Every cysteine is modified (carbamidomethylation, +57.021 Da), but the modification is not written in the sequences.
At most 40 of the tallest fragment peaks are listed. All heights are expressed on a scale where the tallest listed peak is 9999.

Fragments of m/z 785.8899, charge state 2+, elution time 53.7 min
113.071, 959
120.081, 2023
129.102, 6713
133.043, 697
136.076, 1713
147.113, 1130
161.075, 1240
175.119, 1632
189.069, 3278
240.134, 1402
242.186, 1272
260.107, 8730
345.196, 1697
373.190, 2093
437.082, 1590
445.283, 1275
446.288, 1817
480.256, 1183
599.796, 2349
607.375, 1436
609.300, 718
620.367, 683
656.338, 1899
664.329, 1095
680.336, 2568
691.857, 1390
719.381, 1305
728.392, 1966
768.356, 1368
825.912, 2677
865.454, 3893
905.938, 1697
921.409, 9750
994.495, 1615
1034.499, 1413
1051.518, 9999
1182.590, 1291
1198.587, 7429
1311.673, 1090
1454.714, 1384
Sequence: GMALFGEGKAEFTGR (99%)
Formula: C69H107N19O21S
Error: +2.7 ppm
Matched intensity: 57%
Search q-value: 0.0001
Protein match: Apolipoprotein B-100 (APOB, P04114)
Location: 3006-3020
Species: Homo sapiens
Annotation: 120.081 -> imm. F, 161.075 -> a2, 175.119 -> y1, 189.069 -> b2, 260.107 -> b3, 345.196 -> a4, 373.190 -> b4, 480.256 -> y4, 599.796 -> y11²⁺, 609.300 -> y5, 656.338 -> y12²⁺, 680.336 -> y6, 691.857 -> y13²⁺, 865.454 -> y8, 994.495 -> y9, 1034.499 -> y10-NH3, 1051.518 -> y10, 1198.587 -> y11, 1311.673 -> y12

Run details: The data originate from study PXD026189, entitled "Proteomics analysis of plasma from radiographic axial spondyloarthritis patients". Organism: Homo sapiens. The enzyme used for digestion was trypsin. Instrument: Q Exactive HF.